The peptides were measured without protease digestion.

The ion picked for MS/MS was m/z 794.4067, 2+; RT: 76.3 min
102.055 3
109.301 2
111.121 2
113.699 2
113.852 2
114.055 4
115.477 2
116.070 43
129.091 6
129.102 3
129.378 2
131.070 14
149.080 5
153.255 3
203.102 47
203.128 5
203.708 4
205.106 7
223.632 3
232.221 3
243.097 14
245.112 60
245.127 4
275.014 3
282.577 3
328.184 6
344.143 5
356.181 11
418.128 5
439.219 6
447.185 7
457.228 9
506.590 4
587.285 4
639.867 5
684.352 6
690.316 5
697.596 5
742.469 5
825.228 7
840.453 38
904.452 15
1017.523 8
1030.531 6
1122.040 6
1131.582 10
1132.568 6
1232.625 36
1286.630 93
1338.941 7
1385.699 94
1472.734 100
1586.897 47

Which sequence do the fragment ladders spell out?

The precursor ion at m/z 794.4067 carries charge 2+, so its neutral mass is 1586.799 Da.

y ions: C-terminus first, starting mass water plus a proton (19.018):
y1 116.070: +97.052 = P
y2 203.102: +87.032 = S
y ion 904.452: +701.350 = a stretch of undetermined residues
y ion 1017.523: +113.071 = L/I
y ion 1131.582: +114.059 = N
y ion 1232.625: +101.043 = T
From the last y ion to the whole peptide (MH+): 355.18 = a stretch of undetermined residues

b series read N-terminus first; origin at a proton (1.007):
b1 114.055: +113.048 = A with the terminal +42.01
b2 243.097: +129.042 = E
b3 356.181: +113.084 = L/I
b4 457.228: +101.047 = T
b6 684.352: +227.124 = tentatively A + R, or L/I + N, or Q + V, order unknown
b7 840.453: +156.101 = R
b ion 1286.630: +446.177 = a stretch of undetermined residues
b ion 1385.699: +99.069 = V
b ion 1472.734: +87.035 = S
From the end of the b ladder to the whole peptide (MH+, less water): 97.06 = P

These steps get as far as (ac)-AELTNLR{446.177}VSP, leaving the gaps open. L is written for L/I.

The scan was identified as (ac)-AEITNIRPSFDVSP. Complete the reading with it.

The gap of 446.177 is PSFD, calculated 446.180.
Peptide mass: 1586.794 Da (calculated).

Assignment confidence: 0.99
Interpreted peaks: 102.055: Imm-E; 114.055: b1; 116.070: y1; 203.102: y2; 243.097: b2; 328.184: a3; 356.181: b3; 439.219: b4-H2O; 447.185: int PSFD; 457.228: b4; 684.352: b6; 840.453: b7; 904.452: y8; 1017.523: y9; 1131.582: y10; 1232.625: y11; 1286.630: b11; 1385.699: b12; 1472.734: b13